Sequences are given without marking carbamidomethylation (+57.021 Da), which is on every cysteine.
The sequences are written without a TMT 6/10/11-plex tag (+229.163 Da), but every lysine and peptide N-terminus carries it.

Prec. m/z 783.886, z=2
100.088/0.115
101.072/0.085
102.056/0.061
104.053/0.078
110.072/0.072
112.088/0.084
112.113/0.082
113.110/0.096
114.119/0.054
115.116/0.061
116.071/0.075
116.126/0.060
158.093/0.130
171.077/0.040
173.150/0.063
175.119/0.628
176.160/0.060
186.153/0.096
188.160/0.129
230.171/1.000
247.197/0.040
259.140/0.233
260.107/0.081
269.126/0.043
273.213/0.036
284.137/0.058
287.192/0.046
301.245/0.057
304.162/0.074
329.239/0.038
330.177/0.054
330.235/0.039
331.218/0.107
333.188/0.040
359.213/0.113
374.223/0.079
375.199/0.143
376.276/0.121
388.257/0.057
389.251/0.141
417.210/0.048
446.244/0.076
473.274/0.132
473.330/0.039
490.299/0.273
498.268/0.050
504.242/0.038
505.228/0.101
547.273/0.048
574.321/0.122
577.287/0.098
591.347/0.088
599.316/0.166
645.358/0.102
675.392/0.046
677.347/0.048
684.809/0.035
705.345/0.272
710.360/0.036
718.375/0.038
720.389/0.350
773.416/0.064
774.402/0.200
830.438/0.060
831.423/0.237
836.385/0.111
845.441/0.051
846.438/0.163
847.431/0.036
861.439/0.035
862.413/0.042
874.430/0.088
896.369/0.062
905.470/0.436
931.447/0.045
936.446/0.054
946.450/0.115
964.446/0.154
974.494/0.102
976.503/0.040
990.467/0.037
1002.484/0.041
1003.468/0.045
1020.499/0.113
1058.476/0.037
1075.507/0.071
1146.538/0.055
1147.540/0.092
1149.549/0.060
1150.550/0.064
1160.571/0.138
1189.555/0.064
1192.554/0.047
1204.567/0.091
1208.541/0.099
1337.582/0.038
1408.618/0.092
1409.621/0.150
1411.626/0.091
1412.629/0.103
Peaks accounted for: [(175.12, "y1"), (304.16, "y2"), (375.20, "y3"), (504.24, "y4"), (862.41, "y7"), (990.47, "y8"), (1208.54, "y10"), (359.21, "b1"), (446.24, "b2"), (577.29, "b3"), (705.35, "b4"), (836.39, "b5"), (964.45, "b6"), (1192.55, "b8"), (158.09, "y1-17"), (331.22, "a1"), (677.35, "a4"), (936.45, "a6"), (101.07, "imm Q"), (102.06, "imm E"), (104.05, "imm M"), (112.09, "imm R-17"), (230.17, "whole tag")]
Proposed sequence: ESMQMQVEAER (good)
Modifications: only the fixed ones
Formula: C60[13C]4H108N17[15N]O23S2
Theoretical neutral mass: 1565.7381 Da
Backbone bonds with an ion: 10 of 10
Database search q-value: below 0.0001
Protein's organism: Mus musculus
Measured neutral mass: 1565.757 Da

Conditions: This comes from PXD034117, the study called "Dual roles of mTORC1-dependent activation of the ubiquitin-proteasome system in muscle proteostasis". The sample originates from Mus musculus. Experimental condition: material: skeletal muscle. The enzyme used for digestion was trypsin. The data come from Q Exactive HF.